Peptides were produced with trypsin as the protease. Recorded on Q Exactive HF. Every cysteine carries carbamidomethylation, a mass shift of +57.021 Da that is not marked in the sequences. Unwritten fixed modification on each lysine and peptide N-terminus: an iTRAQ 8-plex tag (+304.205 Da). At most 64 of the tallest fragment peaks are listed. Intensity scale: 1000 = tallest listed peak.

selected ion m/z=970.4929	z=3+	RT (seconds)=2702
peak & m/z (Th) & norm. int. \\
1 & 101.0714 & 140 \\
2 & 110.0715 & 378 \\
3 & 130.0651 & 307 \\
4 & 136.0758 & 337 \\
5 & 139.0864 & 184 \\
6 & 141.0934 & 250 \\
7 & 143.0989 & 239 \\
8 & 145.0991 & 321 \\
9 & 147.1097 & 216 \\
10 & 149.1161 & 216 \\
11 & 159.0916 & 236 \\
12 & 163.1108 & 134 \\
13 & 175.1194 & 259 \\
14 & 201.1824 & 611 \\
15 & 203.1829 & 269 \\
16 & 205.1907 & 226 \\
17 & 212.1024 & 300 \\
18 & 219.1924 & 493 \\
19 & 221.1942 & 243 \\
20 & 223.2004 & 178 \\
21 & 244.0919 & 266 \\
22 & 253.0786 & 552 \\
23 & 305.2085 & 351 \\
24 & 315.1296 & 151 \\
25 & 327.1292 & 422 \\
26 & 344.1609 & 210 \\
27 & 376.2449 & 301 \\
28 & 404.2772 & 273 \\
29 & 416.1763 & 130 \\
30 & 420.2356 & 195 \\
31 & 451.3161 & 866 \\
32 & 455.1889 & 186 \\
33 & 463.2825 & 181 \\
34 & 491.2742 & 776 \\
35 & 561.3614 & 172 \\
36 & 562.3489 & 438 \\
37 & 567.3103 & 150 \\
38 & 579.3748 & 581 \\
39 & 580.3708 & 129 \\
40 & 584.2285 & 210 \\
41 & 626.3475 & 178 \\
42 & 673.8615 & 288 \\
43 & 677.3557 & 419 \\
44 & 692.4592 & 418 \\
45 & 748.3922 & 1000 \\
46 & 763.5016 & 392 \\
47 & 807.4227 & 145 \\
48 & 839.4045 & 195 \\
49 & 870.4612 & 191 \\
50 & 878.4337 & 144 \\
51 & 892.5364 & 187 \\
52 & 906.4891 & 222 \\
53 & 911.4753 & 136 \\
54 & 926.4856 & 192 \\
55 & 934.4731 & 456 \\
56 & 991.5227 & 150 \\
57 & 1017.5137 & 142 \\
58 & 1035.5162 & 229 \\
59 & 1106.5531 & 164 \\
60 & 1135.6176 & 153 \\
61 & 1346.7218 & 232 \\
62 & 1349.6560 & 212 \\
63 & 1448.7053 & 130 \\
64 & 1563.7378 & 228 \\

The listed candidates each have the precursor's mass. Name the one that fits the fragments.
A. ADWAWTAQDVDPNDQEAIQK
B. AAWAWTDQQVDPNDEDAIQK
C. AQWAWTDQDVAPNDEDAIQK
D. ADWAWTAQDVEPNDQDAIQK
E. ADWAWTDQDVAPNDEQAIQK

Chosen: A (ADWAWTAQDVDPNDQEAIQK).

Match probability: 99%
Annotation: {"immonium Q": 101.0714, "immonium W": 159.0916, "PN internal": 212.1024, "QD internal": 244.0919, "AQD internal": 315.1296, "DPN internal": 327.1292, "b1": 376.2449, "TAQD internal": 416.1763, "y1": 451.3161, "PNDQ internal": 455.1889, "a2": 463.2825, "b2": 491.2742, "y2-H2O": 561.3614, "y2-NH3": 562.3489, "y2": 579.3748, "PNDQE internal": 584.2285, "y9 2+": 673.8615, "b3": 677.3557, "y3": 692.4592, "b4": 748.3922, "y4": 763.5016, "y5": 892.5364, "b5": 934.4731, "b6-H2O": 1017.5137, "b6": 1035.5162, "b7": 1106.5531, "y7": 1135.6176, "y9": 1346.7218, "b10": 1448.7053, "b11": 1563.7378}